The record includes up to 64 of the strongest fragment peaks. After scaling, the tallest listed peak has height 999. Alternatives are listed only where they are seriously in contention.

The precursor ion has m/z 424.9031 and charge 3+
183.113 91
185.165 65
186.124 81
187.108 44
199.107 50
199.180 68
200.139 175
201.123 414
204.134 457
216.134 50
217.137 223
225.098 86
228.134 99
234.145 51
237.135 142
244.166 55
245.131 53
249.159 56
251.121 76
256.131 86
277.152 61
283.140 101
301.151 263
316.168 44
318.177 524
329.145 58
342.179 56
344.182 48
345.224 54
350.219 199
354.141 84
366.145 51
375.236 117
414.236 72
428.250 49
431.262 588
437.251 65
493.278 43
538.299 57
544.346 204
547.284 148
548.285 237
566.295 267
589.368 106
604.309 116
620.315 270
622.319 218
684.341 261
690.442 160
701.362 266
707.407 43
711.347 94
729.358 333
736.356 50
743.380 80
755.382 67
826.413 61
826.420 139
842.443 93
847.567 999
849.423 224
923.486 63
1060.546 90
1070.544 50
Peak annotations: y2 +GK (204.134), y3 +N (318.177), y4 +I (431.262), y4^2 (216.134), y5 +L (544.346), y6 +Y (707.407), y8 +SE (923.486), y9 +H (1060.546), b3 +LVH (350.219), b4 +S (437.251), b5 +E (566.295), b6 +Y (729.358), b7 +L (842.443), y2-H2O (186.124), y2-NH3 (187.108), y3-NH3 (301.151), y4-NH3 (414.236), b5-H2O (548.285), b6-H2O (711.347), a2 (185.165), a5 (538.299), a6 (701.362), int HSE (354.141)
Candidate: LVHSEYLINGK
Match probability: 0.99
Mods: none
Chemical formula: C58H93N15O17
Theoretical neutral mass: 1271.6874 Da
Share of listed intensity explained: 44%
Cleavages seen: 8 of 10
Neutral mass: 1271.687 Da
Stretches of unproven order: L1-V2, G10-K11

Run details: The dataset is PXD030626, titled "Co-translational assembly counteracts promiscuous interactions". This one is from Saccharomyces cerevisiae. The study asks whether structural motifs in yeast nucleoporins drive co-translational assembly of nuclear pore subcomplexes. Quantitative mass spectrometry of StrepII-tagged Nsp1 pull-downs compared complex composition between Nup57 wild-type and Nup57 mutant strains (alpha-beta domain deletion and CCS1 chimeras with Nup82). Recorded for this sample: material: affinity pull-down eluate. Peptides were generated by digestion with trypsin. Acquisition was done on Orbitrap Fusion Lumos. Charge deconvolution was applied to those fragments whose charge was readable.